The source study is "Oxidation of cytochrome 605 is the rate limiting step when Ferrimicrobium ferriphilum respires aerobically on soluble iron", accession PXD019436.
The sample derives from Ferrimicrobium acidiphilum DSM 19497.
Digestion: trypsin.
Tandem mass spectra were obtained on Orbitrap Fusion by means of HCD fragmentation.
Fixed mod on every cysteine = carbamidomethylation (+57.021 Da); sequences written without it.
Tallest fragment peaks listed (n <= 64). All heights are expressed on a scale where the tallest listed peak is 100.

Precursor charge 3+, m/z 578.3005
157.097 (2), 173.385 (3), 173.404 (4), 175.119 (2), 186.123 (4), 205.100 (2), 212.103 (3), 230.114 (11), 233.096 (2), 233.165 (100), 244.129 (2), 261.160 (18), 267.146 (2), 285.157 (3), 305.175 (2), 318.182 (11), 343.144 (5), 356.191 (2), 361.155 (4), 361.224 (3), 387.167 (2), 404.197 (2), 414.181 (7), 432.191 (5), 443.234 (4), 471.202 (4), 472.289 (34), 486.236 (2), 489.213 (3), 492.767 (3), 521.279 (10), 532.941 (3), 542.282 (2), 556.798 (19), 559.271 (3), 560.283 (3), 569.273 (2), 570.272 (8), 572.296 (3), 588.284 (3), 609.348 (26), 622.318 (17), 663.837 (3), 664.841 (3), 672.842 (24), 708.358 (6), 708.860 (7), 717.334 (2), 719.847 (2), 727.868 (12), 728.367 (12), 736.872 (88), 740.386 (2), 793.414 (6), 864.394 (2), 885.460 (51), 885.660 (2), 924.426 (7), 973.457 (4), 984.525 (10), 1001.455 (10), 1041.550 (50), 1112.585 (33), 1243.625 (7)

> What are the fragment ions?
y1 (175.119) | y4 (472.289) | y5 (609.348) | y5^2 (305.175) | y7 (885.460) | y7^2 (443.234) | y8 (984.525) | y8^2 (492.767) | y9 (1041.550) | y9^2 (521.279) | y10 (1112.585) | y10^2 (556.798) | y11 (1243.625) | y11^2 (622.318) | y12^2 (672.842) | y13^2 (708.358) | y14^2 (736.872) | y15^2 (793.414) | b2 (261.160) | b3 (318.182) | y12-18^2 (663.837) | y14-18^2 (727.868) | a2 (233.165) | parent-18^3 (572.296) | int(GV) (157.097) | int(TM-28) (205.100) | int(GAT-18) (212.103) | int(GAT) (230.114) | int(TM) (233.096) | int(GATM) (361.155) | int(FEH) (414.181) | y13^2 iso1 (708.860) | y14-18^2 iso1 (728.367)

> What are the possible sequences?
* FIGATMAGVFEHPSLR: 99%

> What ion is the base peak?
m/z 233.165 is due to a2, that is, the first 2 residues (FI), charge 1+, minus CO.